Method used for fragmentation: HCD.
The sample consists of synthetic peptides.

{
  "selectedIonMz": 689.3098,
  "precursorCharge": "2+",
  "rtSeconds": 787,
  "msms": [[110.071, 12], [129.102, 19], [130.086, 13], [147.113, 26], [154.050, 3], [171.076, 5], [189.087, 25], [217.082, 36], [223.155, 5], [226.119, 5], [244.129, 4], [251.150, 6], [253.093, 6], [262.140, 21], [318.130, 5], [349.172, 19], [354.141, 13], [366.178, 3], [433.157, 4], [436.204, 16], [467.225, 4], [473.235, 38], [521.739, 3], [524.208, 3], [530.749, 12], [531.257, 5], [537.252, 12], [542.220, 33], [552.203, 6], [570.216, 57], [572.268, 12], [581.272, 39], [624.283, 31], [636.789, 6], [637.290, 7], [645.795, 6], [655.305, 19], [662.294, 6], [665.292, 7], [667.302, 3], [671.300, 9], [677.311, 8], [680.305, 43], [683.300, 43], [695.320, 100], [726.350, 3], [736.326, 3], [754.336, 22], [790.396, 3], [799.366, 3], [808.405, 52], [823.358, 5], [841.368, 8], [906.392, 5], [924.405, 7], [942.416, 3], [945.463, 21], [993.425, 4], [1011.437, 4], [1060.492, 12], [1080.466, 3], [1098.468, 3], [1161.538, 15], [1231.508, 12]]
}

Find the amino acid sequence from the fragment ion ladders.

The 2+ precursor at m/z 689.3098 corresponds to a neutral mass of 1376.605 Da.

From the C-terminus, the y series, with water plus one proton (19.018) as its origin:
y1 147.113: +128.095 = K
y2 262.140: +115.027 = D
y3 349.172: +87.032 = S
y4 436.204: +87.032 = S
y5 537.252: +101.048 = T
y6 624.283: +87.031 = S
y7 695.320: +71.037 = A
y8 808.405: +113.085 = L/I
y9 945.463: +137.058 = H
y10 1060.492: +115.029 = D
y11 1161.538: +101.046 = T
End of the y ladder to MH+: 216.07 = a gap, perhaps D + T, or E + S

b series, read from the N-terminus, starting from a proton (1.007):
b2 217.082: +216.075 = a gap, perhaps D + T, or E + S
b3 318.130: +101.048 = T
b4 433.157: +115.027 = D
b5 570.216: +137.059 = H
b6 683.300: +113.084 = L/I
b7 754.336: +71.036 = A
b8 841.368: +87.032 = S
b9 942.416: +101.048 = T
b(n) 1231.508: +289.092 = a gap, perhaps C(+57.02) + E
How far from the last b ion to MH+ minus water? 128.09 = K

Sequence with mass gaps: {216.075}TDHLASTSSDK. L is written for L/I.

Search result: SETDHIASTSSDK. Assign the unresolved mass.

216.075 = SE (calculated 216.075)
Its calculated mass is 1376.606 Da, and the precursor gives 1376.605.

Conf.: very strong
Assignments:
mz,ion
695.32,y7
570.22,b5
808.41,y8
683.30,b6
680.31,precursor-H2O^2
581.27,y11^2
473.24,y9^2
217.08,b2
542.22,a5
624.28,y6
147.11,y1
189.09,a2
754.34,b7
945.46,y9
262.14,y2
349.17,y3
129.10,y1-H2O
655.31,a6
436.20,y4
1161.54,y11
130.09,y1-NH3
354.14,int(TDH)
1060.49,y10
110.07,imm. H
537.25,y5
530.75,y10^2
1231.51,b12
572.27,y11-H2O^2
841.37,b8
677.31,y7-H2O
665.29,b6-H2O
637.29,y12-H2O^2 iso1
924.41,b9-H2O
645.80,y12^2
552.20,b5-H2O
251.15,int(HI)
636.79,y12-H2O^2
253.09,int(DH)
318.13,b3
223.16,int(HI-CO)
823.36,b8-H2O
467.23,int(TDHI)
1011.44,b10-H2O
244.13,y2-H2O
433.16,b4
1098.47,b11-H2O
790.40,y8-H2O
942.42,b9
521.74,y10-H2O^2
366.18,int(DHI)
736.33,b7-H2O